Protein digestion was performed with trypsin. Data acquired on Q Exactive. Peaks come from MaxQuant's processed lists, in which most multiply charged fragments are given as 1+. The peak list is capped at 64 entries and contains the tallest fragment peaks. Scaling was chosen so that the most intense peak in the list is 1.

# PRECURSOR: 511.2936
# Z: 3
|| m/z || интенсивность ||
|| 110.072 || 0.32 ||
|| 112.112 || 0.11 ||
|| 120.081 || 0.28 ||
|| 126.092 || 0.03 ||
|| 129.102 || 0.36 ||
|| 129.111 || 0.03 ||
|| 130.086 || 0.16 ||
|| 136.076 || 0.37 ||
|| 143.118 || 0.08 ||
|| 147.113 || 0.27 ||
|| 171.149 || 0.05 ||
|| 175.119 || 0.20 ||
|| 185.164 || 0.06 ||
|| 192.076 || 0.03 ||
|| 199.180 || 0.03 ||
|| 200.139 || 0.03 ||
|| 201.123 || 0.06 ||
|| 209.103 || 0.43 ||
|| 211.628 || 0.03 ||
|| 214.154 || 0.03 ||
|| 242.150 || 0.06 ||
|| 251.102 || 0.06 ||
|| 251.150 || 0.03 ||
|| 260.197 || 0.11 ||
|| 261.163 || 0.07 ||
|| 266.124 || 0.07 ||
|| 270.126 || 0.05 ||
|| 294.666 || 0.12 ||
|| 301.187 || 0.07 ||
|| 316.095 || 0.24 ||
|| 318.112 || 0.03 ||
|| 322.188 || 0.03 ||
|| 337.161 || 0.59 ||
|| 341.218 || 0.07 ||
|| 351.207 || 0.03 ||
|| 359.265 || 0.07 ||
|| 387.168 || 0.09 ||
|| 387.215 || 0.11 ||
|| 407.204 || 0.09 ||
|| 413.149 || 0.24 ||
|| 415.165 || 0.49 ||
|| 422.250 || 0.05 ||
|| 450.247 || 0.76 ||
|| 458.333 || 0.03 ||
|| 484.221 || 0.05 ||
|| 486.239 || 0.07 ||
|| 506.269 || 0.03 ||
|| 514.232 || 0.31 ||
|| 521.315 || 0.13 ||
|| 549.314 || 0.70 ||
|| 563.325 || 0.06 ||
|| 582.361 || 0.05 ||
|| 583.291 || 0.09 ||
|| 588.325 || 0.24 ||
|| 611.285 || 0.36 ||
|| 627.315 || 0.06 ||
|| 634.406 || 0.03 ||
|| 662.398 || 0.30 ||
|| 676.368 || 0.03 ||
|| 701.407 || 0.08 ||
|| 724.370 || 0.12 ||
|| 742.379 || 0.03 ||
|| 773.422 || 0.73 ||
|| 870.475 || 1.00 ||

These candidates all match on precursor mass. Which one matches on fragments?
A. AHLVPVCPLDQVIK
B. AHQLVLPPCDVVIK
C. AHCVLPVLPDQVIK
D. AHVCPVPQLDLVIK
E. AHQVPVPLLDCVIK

B: AHQLVLPPCDVVIK. The number of matched b and y ions is 6 for A, 13 for B, 5 for C, 5 for D and 6 for E.

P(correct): 99%
Fragment annotation:
y1 +K	147.11
y2 +I	260.20
y3 +V	359.27
y4 +V	458.33
y6 +CD	676.37
y7 +P	773.42
y7++	387.22
y8 +P	870.48
b2 +AH	209.10
b3 +Q	337.16
b4 +L	450.25
b5 +V	549.31
b6 +L	662.40
y1-H2O	129.10
y1-NH3	130.09
a4	422.25
a5	521.32
a6	634.41
internal-QL-CO	214.15
internal-QL	242.15
internal-HQ	266.12
internal-PCD	316.10
internal-CDV	318.11
internal-QLV	341.22
internal-PPCD	413.15
internal-PCDV	415.17
internal-PCDVV	514.23
internal-PPCDVV	611.29
internal-PCDVVI	627.32
imm H	110.07